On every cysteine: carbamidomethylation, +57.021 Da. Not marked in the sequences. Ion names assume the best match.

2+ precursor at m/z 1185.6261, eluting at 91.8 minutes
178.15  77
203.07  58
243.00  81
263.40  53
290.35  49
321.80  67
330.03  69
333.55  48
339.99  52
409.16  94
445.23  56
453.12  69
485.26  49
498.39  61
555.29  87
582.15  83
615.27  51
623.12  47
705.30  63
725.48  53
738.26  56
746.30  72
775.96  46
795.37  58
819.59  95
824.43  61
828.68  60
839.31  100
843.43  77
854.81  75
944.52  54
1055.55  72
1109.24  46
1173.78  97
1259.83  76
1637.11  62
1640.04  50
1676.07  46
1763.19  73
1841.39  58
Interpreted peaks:
854.81  y7
795.37  y13²⁺
498.39  b5
555.29  b6
Matches:
1. AELLAGVQWPEQPPLPERPDK | 90%
Formula: C108H168N28O32; Calculated mass: 2369.2379 Da; Explained intensity: 11%; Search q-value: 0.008; Organism: Deinococcus radiodurans

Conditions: Digestion enzyme: trypsin. Fragmentation mode: HCD. Fragment tolerance: 0.5 m/z.